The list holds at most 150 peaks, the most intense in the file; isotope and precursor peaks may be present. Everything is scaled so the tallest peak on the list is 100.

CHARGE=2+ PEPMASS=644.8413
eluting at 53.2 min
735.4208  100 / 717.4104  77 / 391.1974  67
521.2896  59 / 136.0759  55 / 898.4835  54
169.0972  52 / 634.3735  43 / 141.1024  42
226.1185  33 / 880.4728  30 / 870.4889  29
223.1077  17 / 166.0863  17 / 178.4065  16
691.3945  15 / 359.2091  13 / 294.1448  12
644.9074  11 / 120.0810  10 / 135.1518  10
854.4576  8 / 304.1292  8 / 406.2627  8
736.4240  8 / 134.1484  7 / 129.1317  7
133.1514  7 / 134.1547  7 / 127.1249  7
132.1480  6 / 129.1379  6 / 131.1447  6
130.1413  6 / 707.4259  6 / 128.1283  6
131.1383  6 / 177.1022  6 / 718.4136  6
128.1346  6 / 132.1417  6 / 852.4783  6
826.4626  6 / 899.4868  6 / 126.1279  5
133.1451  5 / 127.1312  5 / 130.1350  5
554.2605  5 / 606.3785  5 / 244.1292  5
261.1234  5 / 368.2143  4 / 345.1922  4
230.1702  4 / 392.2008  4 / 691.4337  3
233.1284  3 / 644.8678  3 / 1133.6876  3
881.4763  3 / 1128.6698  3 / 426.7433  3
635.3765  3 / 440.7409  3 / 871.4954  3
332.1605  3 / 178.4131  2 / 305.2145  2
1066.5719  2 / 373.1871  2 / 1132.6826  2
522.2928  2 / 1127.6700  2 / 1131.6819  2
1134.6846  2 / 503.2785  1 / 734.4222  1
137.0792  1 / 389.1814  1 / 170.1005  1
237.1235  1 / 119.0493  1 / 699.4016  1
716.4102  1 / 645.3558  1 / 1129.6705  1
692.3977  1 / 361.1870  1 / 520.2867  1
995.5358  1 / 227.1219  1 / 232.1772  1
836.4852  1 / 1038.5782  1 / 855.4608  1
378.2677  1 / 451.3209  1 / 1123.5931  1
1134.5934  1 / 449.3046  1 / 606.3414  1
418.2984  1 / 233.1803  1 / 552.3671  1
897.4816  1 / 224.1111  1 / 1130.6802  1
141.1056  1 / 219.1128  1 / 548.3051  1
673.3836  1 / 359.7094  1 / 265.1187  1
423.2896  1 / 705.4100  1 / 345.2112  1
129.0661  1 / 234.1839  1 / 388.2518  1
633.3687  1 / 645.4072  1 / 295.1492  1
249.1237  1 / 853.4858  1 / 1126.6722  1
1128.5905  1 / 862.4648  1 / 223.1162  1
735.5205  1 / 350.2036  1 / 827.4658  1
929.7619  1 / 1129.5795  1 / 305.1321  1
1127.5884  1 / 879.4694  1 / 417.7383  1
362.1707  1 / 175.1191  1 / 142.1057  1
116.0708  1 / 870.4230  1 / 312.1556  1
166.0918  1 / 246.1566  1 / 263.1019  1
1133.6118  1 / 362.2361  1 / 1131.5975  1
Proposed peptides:
#1 [+304.2071]-TDITYPAGF (firm)
Formula: C54[13C]7H90N10[15N]2O18
Calculated monoisotopic mass: 1287.6672 Da
Error: +0.7 ppm
Explained intensity: 83%
Bond coverage: 8 of 8
Protein: Small ribosomal subunit protein eS4, X isoform (RPS4X, P62701)
Protein positions: 78-86
Taxon: Homo sapiens
Precursor neutral mass: 1287.668 Da
Termini: one end was not made by the enzyme
Order not fixed by the main ion series: none
Identified fragments:
- y1, 166.0863
- y2, 223.1077
- y3, 294.1448
- y4, 391.1974
- y5, 554.2605
- b1, 406.2627
- b2, 521.2896
- b3, 634.3735
- b4, 735.4208
- b5, 898.4835
- b6, 995.5358
- b7, 1066.5719
- b8, 1123.5931
- y4-18, 373.1871
- b2-18, 503.2785
- b4-18, 717.4104
- b5-18, 880.4728
- a1, 378.2677
- a3, 606.3785
- a4, 707.4259
- a5, 870.4889
- a7, 1038.5782
- int. AG, 129.0661
- int. PA-28, 141.1024
- int. PA, 169.0972
- int. PAG, 226.1185
- int. YP-28, 233.1284
- int. TY-28, 237.1235
- int. YP, 261.1234
- int. TY, 265.1187
- int. YPA, 332.1605
- int. TYP, 362.1707
- int. YPAG, 389.1814
- imm(F), 120.0810
- imm(Y), 136.0759
- whole tag, 305.2145
- tag reporter, 126.1279
- tag reporter, 127.1249
- tag reporter, 127.1312
- tag reporter, 128.1283
- tag reporter, 128.1346
- tag reporter, 129.1317
- tag reporter, 129.1379
- tag reporter, 130.1350
- tag reporter, 130.1413
- tag reporter, 131.1383
- tag reporter, 131.1447
- tag reporter, 132.1417
- tag reporter, 132.1480
- tag reporter, 133.1451
- tag reporter, 133.1514
- tag reporter, 134.1484
- tag reporter, 134.1547
- tag reporter, 135.1518
- imm(Y) 13C, 137.0792
- int. PA-28 13C, 142.1057
- int. PA 13C, 170.1005
- y2 13C, 224.1111
- int. PAG 13C, 227.1219
- y3 13C, 295.1492
- y4 13C, 392.2008
- b2 13C, 522.2928
- b3 13C, 635.3765
- b4-18 13C, 718.4136
- b4 13C, 736.4240
- a5 13C, 871.4954
- b5-18 13C, 881.4763
- b5 13C, 899.4868

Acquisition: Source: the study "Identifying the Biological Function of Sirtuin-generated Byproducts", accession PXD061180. Sample organism: Homo sapiens. Recorded for this sample: strain: HCT116; material: cell lysate; extract: soluble fraction after 48-58 °C heat gradient; multiplexed treatments: water control, O-acetyl-ADP-ribose, ADP-ribose, nicotinamide, NAD, AMP (1 mM each). Enzyme: trypsin. Fragmentation by HCD; spectra measured on Orbitrap Fusion Lumos.